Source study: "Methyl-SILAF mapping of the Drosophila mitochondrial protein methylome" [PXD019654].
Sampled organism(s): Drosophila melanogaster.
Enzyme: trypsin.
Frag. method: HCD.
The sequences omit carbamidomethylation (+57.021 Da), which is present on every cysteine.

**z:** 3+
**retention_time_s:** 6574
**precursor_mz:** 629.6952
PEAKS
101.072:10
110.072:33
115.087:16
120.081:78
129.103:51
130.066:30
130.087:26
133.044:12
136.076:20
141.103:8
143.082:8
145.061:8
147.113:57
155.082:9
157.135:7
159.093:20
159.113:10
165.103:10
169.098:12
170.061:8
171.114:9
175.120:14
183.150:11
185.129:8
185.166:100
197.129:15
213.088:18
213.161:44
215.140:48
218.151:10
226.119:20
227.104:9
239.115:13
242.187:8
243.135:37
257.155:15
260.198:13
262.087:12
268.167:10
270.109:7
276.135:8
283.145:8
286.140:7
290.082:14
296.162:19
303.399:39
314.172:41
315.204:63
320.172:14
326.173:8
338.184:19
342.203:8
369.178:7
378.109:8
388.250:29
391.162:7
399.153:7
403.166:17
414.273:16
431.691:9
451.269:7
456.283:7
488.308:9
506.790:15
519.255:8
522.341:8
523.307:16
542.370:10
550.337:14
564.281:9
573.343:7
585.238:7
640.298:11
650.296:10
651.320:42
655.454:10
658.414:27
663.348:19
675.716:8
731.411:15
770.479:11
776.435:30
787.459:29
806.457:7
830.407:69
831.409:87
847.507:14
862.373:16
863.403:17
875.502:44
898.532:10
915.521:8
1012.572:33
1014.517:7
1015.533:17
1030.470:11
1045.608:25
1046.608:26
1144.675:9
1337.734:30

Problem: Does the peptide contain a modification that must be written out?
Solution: No, nothing to report.

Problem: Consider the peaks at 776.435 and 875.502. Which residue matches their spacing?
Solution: For a gap of 99.067, the match is valine (V), with residue mass 99.068.

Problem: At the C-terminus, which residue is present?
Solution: Residue: lysine (K).

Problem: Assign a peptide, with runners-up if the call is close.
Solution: VLVTHPEVPQEGIDLLK
How sure: 0.99

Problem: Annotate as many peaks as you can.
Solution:
101.072,immonium Q
110.072,immonium H
129.103,y1-H2O
130.087,y1-NH3
147.113,y1
185.166,a2
213.161,b2
242.187,y2-H2O
260.198,y2
286.140,internal GID
320.172,internal VTH-H2O
326.173,internal PEV
338.184,internal VTH
342.203,internal IDL
451.269,internal LVTH
488.308,y4
506.790,y9++
522.341,a5
550.337,b5
640.298,internal PQEGID
658.414,y6
776.435,b7
787.459,y7
847.507,a8
875.502,b8
915.521,y8
1012.572,y9
1337.734,y12

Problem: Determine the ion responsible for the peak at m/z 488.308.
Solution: The signal at m/z 488.308 corresponds to y4, namely the last 4 residues (DLLK), charge 1+.

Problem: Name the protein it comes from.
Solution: Glyoxylate reductase/hydroxypyruvate reductase (CG9331-RA, C6TP73), residues 54 to 70; it is shared, with other genes numbering 1.

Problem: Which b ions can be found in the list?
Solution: b2, b5, b7 and b8.